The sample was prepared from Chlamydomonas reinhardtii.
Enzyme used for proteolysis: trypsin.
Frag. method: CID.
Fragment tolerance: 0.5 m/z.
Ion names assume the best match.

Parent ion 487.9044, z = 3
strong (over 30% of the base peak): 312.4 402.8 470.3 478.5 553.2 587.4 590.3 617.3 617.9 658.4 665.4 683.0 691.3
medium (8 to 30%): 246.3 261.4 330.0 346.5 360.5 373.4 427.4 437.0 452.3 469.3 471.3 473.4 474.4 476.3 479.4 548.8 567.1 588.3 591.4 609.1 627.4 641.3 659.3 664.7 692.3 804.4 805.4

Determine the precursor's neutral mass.
In daltons, 1460.691, from (m/z − 1.00728) × 3.

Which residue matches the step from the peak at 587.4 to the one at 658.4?
The distance between the peaks is 71.0, which fits the residue mass of alanine (A), 71.0.

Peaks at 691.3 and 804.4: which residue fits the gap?
A difference of 113.1 is observed; it matches leucine or isoleucine (L/I), residue mass 113.1.

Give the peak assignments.
312.4 [y(2)]; 427.4 [y(3)]; 590.3 [y(4)]; 691.3 [y(5)]; 346.5 [y(5)^2+]; 804.4 [y(6)]; 402.8 [y(6)^2+]; 617.3 [y(10)^2+]; 683.0 [y(11)^2+]; 474.4 [b(4)]; 587.4 [b(5)]; 658.4 [b(6)]; 330.0 [b(6)^2+]; 437.0 [b(8)^2+]; 567.1 [b(10)-H2O^2+]; 588.3 [b(5) M+1]; 591.4 [y(4) M+1]; 659.3 [b(6) M+1]; 692.3 [y(5) M+1]; 805.4 [y(6) M+1]

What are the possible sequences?
PMMNIALTYDHR (high, 99%)